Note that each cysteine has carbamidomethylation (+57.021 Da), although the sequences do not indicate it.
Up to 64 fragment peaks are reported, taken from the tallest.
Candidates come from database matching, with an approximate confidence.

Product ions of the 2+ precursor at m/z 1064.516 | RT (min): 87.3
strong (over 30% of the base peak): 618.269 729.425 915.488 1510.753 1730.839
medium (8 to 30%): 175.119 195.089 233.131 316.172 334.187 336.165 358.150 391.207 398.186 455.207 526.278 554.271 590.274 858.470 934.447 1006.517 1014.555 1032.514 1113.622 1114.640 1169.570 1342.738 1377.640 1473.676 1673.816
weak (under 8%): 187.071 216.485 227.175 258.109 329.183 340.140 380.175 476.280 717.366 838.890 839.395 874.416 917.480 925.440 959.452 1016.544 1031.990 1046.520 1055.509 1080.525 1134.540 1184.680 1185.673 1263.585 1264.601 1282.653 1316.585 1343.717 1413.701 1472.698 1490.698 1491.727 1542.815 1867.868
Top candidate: M(ox)IHGYPMIYAFALNWER
How sure: 99%
Other possibilities: none
Modified residues: oxidation on M1 | Formula: C100H142N24O24S2 | Calculated mass: 2127.0070 Da | Bonds covered: 10 of 16 | Source protein: Sulfotransferase 1B1 (Sult1b1, Q9QWG7) | Location: 14-30 | Taxon: Mus musculus | Measured neutral mass: 2127.017 Da | Residues the ladder does not order: M1-I2, A10-A12, L13-E16
Fragment matches:
- 175.119: y1
- 195.089: int HG
- 233.131: a2
- 334.187: b3-64
- 358.150: int HGY
- 380.175: b3-18
- 391.207: b4-64
- 398.186: b3
- 455.207: b4
- 554.271: b5-64
- 590.274: a5
- 618.269: b5
- 717.366: y5
- 925.440: y15-18(2+)
- 934.447: y15(2+)
- 959.452: b8
- 1006.517: y8
- 1032.514: p-64(2+)
- 1055.509: p-18(2+)
- 1169.570: y9
- 1282.653: y10
- 1413.701: y11
- 1510.753: y12
- 1673.816: y13
- 1730.839: y14
- 1867.868: y15
Probably mixed in: ILTVEDHYYEGGIGEAVSAAVVGEPGVTVTR (3+, m/z 1063.54): b2 227.175, y4 476.280, y7 729.425, y8 858.470, y9 915.488, y10 1014.555, y11 1113.622, b9 1134.540, b10 1263.585, y14 1342.738, b12 1377.640

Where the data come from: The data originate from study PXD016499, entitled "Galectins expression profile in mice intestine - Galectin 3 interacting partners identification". Sample source (organism): Mus musculus. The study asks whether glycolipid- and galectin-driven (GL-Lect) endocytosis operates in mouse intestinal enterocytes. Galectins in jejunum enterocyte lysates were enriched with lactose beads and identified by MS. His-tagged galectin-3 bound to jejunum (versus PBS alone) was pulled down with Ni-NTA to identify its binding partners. Recorded for this sample: strain: C57BL/6; material: jejunum enterocytes. The protease here was trypsin. Acquired with HCD fragmentation.